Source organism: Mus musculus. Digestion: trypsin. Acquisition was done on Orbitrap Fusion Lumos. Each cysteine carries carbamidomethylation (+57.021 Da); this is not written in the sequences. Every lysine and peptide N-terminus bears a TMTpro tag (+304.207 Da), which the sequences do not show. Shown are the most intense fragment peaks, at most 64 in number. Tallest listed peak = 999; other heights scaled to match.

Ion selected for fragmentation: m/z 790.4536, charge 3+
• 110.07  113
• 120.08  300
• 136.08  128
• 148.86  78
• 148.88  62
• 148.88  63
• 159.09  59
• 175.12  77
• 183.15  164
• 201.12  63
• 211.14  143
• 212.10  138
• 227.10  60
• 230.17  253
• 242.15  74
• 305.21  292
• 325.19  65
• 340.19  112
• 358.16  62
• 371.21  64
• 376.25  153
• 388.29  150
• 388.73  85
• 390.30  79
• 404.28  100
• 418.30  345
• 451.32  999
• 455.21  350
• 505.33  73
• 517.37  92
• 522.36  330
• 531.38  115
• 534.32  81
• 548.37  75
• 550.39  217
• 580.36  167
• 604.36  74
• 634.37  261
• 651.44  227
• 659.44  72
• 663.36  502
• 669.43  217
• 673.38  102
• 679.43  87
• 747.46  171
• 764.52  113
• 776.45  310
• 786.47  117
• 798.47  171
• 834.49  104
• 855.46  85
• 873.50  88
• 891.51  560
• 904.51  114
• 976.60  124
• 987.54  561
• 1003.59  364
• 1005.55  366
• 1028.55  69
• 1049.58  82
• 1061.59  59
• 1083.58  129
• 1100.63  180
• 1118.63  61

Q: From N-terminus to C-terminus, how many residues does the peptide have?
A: Peptide length = 16 residues.

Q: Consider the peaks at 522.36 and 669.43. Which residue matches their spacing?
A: The spacing comes out at 147.07. That corresponds to phenylalanine (F), residue mass 147.07.

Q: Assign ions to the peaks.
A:
y1: 451.32
b6: 891.51
internal-PLED: 455.21
b1: 418.30
y2: 522.36
F immonium: 120.08
whole tag: 305.21
b3: 634.37
y3: 669.43
y4: 798.47
b4: 747.46
internal-PLE: 340.19
b5: 834.49
b6-H2O: 873.50
a1: 390.30
b2: 505.33
internal-LED: 358.16

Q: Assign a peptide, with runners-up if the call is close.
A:
1. LSEISGIPLEDIEFAK, 99%

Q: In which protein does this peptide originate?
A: Ubiquitin carboxyl-terminal hydrolase 47 (Usp47, Q8BY87), residues 1260 to 1275.